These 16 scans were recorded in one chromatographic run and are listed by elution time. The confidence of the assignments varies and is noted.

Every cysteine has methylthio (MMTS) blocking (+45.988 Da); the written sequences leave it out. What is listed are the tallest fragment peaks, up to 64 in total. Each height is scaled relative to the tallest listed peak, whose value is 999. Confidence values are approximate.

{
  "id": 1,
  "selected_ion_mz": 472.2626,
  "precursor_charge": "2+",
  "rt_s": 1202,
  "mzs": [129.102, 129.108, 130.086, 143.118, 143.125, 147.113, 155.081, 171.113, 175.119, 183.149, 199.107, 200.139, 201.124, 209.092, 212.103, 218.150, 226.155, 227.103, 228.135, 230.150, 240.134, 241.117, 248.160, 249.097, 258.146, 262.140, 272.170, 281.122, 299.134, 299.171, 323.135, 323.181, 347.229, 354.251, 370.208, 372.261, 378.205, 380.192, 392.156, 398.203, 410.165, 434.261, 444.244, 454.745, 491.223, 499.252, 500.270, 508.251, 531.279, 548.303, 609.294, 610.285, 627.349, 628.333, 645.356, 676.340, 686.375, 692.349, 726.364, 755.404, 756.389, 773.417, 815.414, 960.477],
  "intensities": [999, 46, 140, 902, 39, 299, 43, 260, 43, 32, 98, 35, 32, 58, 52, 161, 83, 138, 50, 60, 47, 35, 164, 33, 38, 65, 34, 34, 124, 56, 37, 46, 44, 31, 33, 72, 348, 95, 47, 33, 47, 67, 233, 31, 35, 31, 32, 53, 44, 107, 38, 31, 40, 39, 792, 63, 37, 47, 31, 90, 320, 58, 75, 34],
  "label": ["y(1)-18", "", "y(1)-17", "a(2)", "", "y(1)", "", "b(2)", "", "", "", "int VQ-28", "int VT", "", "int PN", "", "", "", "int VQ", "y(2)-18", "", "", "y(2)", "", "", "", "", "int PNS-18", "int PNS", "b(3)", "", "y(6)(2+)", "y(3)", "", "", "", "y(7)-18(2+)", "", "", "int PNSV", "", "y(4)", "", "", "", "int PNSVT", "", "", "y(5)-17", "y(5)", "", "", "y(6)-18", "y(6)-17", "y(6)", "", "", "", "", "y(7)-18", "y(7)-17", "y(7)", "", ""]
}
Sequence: AVQPNSVTK
Confidence: 0.99
Precursor error: -3.0 ppm
Bonds covered: 7 of 8
Probable second peptide in the scan: KEEIPEAK (2+, m/z 472.26): y(2) 218.150, b(2) 258.146, y(4) 444.244, b(4) 500.270, y(6) 686.375, b(6) 726.364, y(7) 815.414

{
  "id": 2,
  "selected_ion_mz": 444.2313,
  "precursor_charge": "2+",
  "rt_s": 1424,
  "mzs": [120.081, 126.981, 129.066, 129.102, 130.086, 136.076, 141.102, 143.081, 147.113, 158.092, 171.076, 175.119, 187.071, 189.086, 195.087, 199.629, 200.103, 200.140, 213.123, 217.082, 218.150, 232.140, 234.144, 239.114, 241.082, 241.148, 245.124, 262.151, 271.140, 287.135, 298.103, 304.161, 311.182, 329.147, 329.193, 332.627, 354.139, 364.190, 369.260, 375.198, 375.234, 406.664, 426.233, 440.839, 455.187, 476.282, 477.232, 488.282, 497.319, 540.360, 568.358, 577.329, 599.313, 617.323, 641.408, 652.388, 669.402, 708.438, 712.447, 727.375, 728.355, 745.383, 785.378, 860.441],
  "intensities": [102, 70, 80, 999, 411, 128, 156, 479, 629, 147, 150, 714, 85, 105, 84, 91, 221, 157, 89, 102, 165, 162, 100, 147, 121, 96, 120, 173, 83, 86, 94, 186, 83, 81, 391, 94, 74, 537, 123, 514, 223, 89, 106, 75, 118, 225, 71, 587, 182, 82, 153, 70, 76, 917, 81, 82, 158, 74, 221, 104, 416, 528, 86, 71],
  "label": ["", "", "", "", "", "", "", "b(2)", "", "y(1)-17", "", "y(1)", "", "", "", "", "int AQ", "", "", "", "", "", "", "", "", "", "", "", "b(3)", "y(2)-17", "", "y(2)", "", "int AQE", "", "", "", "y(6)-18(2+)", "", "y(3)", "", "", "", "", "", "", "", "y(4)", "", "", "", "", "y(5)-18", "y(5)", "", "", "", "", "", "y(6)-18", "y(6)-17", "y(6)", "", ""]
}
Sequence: AAQELAER
Confidence: 0.95
Precursor error: -3.1 ppm
Bonds covered: 6 of 7
Probable second peptide in the scan: THDTADDTTLSR (3+, m/z 444.87): b(2) 239.114, y(2) 262.151, b(3) 354.139, y(3) 375.234, b(4) 455.187, y(4) 476.282, y(5) 577.329

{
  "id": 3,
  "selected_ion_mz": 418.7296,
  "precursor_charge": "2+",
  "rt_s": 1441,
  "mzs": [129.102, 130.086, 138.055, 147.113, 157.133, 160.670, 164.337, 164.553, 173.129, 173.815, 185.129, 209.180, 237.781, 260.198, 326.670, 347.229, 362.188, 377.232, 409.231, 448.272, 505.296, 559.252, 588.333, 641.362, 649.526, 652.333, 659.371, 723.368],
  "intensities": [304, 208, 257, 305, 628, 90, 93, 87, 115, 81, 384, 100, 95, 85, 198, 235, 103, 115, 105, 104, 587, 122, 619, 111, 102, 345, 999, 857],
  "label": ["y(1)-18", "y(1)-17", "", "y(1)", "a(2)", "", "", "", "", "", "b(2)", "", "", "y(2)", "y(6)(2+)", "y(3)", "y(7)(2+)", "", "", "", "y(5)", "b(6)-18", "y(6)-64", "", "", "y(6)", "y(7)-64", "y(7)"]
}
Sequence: LAM[+15.9949]TGSIK
Confidence: 0.95
Precursor error: -3.2 ppm
Bonds covered: 6 of 7

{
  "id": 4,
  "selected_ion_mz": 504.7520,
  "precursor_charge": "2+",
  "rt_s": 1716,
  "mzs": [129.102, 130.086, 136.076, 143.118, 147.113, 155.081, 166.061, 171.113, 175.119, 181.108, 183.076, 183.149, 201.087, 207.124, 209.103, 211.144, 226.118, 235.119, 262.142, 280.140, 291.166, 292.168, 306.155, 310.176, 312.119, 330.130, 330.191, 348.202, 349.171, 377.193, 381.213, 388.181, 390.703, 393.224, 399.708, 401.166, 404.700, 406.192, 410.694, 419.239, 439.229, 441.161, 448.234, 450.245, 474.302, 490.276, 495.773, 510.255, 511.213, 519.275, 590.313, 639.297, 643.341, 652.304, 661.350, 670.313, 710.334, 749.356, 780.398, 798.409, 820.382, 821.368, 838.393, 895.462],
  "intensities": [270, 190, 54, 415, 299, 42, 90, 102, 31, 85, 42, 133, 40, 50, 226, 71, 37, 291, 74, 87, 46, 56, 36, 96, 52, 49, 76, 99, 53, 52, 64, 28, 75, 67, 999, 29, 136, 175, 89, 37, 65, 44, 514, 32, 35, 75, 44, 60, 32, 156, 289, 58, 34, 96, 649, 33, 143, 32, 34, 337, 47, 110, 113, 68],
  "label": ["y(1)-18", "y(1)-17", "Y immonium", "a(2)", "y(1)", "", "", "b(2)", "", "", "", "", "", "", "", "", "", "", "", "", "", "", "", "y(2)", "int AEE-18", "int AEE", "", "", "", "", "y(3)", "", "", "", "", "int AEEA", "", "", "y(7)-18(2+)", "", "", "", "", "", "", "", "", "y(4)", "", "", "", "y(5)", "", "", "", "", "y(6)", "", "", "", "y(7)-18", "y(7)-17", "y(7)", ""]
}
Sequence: AVQAEEAYK
Confidence: 0.99
Precursor error: -2.9 ppm
Bonds covered: 7 of 8
Probable second peptide in the scan: LPHAAIGSDK (2+, m/z 504.78): b(2) 211.144, b(3) 348.202, y(3) 349.171, y(4) 406.192, b(4) 419.239, b(5) 490.276, y(5) 519.275, y(6) 590.313, y(7) 661.350, y(8) 798.409, y(9) 895.462

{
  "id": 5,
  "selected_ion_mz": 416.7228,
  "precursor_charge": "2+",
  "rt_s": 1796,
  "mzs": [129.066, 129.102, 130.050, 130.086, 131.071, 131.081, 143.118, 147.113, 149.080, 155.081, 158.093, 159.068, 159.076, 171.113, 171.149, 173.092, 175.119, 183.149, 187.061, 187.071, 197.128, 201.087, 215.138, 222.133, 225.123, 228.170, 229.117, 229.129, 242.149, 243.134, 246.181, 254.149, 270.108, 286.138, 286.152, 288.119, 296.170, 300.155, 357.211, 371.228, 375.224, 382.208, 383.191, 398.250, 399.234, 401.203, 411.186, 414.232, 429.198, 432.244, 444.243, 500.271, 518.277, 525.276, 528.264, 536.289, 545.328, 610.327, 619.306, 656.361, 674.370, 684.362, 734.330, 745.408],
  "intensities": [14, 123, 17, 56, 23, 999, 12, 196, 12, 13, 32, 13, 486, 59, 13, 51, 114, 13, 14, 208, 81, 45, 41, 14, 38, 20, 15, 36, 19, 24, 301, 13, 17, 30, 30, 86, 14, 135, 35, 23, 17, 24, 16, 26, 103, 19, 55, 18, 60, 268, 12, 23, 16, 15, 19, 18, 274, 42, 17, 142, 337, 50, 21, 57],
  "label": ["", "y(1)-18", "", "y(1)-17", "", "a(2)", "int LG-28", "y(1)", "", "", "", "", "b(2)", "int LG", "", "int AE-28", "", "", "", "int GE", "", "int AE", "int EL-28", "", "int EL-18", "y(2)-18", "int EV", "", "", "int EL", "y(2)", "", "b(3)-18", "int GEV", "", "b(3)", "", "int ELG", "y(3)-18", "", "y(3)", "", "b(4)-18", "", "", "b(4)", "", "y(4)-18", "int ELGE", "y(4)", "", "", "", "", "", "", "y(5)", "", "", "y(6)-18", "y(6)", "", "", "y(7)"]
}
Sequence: SAELGEVK
Confidence: 0.99
Precursor error: -3.3 ppm
Bonds covered: 7 of 7

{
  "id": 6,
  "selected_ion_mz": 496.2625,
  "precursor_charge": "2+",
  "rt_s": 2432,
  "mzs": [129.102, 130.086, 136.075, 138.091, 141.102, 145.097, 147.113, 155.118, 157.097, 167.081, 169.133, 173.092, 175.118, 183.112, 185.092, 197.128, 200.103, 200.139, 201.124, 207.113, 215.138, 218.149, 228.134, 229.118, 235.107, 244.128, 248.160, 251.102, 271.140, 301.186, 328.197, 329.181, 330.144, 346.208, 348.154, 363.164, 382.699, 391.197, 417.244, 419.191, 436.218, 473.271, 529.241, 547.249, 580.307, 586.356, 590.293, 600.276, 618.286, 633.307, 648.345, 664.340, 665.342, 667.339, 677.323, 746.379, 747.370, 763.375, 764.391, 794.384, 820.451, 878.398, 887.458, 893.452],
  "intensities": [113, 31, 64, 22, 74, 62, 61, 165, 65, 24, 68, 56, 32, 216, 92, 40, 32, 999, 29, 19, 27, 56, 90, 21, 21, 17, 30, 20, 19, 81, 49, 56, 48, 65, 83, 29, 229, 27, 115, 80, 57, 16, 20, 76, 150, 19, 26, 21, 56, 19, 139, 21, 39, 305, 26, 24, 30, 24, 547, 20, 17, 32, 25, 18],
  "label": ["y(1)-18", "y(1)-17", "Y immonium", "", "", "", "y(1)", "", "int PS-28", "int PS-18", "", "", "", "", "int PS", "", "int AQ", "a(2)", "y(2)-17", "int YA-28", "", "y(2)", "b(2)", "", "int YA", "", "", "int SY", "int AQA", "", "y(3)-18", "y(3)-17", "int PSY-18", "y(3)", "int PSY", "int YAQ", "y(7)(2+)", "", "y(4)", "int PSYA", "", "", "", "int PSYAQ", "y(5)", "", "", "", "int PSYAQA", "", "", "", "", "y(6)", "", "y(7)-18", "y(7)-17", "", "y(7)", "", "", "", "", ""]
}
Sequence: NLPSYAQAK
Confidence: 0.99
Precursor error: -3.0 ppm
Bonds covered: 7 of 8
Probable second peptide in the scan: TAAYIATPGK (2+, m/z 496.77): b(2) 173.092, b(3) 244.128, y(3) 301.186, y(5) 473.271, y(6) 586.356, y(8) 820.451

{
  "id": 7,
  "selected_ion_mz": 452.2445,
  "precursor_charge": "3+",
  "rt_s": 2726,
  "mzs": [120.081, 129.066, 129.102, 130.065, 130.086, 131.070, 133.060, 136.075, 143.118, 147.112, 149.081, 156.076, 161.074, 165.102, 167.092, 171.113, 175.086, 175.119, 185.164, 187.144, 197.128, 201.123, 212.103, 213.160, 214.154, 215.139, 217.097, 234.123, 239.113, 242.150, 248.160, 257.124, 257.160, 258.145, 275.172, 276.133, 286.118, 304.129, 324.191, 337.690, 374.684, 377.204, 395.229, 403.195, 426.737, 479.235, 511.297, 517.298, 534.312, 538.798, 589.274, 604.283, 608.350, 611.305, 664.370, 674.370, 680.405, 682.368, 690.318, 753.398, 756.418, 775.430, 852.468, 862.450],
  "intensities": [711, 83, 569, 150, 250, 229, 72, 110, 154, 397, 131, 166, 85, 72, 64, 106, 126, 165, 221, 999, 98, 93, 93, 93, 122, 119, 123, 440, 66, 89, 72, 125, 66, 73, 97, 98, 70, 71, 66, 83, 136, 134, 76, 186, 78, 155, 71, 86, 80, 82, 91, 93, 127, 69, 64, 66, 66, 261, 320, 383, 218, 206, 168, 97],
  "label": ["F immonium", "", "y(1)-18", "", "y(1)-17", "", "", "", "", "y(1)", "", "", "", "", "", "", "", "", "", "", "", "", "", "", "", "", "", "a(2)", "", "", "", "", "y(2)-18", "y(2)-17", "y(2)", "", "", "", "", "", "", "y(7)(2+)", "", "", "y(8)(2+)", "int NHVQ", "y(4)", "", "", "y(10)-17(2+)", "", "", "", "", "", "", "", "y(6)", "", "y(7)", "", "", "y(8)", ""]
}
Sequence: NFQLVAGNHVQK
Confidence: 0.95
Precursor error: -2.7 ppm
Bonds covered: 6 of 11

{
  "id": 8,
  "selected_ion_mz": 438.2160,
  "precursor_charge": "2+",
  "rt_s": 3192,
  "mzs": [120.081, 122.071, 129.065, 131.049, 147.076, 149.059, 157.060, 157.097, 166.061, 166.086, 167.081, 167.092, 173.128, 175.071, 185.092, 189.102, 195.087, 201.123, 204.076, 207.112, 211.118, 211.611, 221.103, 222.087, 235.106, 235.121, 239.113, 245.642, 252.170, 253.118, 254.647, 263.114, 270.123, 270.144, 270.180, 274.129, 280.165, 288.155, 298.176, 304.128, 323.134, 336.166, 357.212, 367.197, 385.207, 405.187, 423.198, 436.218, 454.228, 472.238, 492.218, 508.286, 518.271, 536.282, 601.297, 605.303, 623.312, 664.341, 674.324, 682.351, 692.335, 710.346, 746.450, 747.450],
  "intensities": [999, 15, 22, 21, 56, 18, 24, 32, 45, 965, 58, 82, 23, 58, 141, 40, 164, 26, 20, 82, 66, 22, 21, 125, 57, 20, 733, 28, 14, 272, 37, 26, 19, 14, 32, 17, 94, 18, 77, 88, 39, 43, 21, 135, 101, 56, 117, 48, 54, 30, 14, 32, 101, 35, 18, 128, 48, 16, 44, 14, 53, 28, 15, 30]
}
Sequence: no confident match

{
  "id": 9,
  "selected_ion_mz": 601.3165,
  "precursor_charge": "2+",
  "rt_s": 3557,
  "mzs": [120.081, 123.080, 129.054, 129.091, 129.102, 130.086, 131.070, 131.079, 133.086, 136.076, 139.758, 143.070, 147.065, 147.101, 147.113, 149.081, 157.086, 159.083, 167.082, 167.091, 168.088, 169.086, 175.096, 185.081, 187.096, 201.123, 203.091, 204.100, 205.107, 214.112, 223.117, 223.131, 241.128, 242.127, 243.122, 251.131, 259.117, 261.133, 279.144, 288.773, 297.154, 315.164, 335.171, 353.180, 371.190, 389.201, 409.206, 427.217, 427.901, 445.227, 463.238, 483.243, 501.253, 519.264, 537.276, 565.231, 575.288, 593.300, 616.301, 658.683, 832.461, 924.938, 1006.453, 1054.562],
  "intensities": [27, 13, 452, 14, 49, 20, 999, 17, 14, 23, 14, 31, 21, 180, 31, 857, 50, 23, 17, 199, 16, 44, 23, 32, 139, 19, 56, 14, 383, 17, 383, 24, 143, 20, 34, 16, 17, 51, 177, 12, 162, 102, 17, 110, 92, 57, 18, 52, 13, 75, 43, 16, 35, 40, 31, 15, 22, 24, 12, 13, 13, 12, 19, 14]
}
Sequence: no peptide assigned

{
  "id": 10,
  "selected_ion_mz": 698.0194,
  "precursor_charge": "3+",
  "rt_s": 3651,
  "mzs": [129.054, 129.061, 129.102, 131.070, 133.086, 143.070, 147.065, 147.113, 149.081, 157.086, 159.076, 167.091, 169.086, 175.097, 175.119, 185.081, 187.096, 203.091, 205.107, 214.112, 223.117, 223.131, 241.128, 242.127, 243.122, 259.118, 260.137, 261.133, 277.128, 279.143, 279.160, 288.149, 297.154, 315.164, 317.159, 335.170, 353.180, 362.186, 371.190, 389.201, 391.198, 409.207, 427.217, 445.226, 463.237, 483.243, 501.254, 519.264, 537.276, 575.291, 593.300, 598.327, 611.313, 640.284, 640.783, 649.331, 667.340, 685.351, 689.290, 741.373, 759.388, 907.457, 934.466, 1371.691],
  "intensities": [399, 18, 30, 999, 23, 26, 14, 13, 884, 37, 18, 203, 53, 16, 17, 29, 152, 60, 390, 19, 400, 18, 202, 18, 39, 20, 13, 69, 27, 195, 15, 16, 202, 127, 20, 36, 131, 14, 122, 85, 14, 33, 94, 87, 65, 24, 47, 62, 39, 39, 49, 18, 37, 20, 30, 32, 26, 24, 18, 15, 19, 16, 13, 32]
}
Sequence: unknown

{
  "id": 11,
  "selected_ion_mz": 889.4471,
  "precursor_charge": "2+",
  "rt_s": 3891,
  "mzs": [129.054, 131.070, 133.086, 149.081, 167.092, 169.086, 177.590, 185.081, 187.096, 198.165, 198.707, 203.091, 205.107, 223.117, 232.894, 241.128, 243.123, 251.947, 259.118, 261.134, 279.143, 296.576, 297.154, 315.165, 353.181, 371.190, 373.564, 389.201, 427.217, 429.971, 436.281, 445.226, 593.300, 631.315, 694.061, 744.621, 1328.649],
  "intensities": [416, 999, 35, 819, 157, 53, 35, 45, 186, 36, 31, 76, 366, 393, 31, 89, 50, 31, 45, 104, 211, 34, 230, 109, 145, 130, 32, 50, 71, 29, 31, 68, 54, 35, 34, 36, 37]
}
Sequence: none found

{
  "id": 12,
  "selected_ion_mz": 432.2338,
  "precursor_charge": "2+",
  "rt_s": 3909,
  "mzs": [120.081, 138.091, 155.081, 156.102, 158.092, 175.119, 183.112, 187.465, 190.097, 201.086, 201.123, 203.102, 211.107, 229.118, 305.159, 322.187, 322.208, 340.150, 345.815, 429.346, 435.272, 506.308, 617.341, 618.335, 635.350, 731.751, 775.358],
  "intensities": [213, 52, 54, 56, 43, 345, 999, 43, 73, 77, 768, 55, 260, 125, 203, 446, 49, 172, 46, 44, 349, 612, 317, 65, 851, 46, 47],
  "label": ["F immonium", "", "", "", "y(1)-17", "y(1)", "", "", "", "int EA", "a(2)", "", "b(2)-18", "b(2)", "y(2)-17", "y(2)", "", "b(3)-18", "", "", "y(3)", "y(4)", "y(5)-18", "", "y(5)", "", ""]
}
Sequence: EVEALFR
Confidence: 0.95
Precursor error: -2.1 ppm
Bonds covered: 5 of 6

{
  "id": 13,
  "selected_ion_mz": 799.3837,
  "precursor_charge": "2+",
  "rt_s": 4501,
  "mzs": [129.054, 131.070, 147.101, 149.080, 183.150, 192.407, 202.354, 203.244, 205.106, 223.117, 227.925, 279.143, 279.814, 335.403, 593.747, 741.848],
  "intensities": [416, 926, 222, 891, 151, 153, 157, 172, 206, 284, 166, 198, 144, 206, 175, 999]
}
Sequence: unidentified

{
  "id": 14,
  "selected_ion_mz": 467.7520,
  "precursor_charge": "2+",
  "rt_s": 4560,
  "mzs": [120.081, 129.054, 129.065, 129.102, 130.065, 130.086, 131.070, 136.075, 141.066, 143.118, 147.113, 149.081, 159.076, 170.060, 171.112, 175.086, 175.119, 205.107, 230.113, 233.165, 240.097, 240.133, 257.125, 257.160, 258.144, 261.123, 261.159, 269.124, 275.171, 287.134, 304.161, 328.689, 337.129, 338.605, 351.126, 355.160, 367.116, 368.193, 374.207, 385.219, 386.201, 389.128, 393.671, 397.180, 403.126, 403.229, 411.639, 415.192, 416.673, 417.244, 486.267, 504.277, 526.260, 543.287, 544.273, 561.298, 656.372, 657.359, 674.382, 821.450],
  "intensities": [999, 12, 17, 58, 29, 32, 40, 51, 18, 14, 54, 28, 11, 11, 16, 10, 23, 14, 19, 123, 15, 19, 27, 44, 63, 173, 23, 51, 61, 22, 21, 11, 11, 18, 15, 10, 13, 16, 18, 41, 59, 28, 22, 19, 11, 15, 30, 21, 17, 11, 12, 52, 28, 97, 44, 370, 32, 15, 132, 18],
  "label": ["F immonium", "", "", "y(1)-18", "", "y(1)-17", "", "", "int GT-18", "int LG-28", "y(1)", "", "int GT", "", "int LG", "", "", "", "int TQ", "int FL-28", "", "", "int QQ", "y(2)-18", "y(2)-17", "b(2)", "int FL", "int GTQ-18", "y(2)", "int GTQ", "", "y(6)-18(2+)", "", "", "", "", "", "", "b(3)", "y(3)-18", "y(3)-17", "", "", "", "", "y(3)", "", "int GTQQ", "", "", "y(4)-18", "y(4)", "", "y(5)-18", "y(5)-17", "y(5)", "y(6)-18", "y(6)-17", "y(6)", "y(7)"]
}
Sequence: [+42.0106]-AFLGTQQK
Confidence: 0.99
Precursor error: -2.7 ppm
Bonds covered: 7 of 7

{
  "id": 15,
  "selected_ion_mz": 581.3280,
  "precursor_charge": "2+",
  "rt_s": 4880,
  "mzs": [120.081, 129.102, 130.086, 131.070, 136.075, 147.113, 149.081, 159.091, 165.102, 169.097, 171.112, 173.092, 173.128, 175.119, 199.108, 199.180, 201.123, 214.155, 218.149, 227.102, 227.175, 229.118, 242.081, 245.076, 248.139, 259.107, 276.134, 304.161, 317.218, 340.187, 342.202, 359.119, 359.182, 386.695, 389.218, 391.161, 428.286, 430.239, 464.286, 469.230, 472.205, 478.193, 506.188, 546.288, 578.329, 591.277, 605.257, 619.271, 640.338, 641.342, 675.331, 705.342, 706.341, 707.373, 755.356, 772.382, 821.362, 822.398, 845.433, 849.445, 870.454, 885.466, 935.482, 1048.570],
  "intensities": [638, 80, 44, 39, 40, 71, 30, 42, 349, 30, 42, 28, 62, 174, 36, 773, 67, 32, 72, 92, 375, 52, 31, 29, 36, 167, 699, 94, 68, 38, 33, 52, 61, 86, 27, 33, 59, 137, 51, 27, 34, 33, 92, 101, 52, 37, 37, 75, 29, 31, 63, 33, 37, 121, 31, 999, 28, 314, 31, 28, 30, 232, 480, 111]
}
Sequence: none found

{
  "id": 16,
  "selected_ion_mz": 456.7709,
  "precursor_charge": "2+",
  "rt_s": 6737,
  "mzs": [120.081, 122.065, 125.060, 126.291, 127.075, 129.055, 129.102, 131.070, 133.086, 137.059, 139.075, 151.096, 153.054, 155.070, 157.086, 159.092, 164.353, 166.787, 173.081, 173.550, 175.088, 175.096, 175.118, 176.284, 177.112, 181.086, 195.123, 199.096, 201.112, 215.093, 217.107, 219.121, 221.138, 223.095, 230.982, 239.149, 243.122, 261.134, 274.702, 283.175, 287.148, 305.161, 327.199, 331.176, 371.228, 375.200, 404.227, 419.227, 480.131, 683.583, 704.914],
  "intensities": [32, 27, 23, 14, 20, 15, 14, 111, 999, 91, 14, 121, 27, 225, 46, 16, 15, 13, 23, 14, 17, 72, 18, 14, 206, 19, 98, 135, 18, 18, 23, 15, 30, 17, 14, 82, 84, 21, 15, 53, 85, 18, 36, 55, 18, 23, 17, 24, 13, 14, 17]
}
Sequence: no confident match

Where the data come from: Origin (species): Marchantia polymorpha. Digested with trypsin. The spectra come from Orbitrap Exploris 480, and fragmentation was by HCD.